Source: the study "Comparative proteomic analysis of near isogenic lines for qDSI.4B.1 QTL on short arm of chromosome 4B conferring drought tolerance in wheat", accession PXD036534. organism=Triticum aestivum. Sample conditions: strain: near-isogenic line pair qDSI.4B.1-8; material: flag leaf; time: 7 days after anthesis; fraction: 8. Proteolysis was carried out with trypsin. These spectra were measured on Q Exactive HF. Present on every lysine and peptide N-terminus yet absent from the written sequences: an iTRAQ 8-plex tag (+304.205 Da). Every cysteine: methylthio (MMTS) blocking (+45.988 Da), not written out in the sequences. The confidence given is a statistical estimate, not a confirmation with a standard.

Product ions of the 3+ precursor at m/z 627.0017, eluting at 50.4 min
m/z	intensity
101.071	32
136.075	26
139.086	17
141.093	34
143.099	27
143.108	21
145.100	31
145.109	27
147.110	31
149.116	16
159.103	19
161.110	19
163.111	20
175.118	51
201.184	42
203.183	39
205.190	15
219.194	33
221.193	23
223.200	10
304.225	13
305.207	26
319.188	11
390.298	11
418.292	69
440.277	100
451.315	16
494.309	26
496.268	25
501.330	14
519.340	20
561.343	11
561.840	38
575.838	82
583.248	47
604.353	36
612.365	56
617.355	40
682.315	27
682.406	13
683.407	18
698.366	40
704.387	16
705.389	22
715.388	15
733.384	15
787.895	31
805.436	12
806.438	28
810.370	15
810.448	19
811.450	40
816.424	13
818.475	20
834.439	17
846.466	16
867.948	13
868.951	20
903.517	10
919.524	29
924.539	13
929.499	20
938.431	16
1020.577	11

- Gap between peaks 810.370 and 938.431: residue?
  A residue mass of 128.059, that of glutamine (Q), matches the observed gap of 128.061.

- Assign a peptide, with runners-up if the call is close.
  CEVQQLLGNNRVR (0.99)

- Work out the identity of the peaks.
  175.118 is y1 | 715.388 is y6 | 583.248 is b2 | 682.315 is b3 | 810.370 is b4 | 938.431 is b5 | 698.366 is y6-NH3 | 811.450 is y7-NH3 | 924.539 is y8-NH3 | 704.387 is y12-H2O++ | 101.071 is Imm-Q | 305.207 is intact tag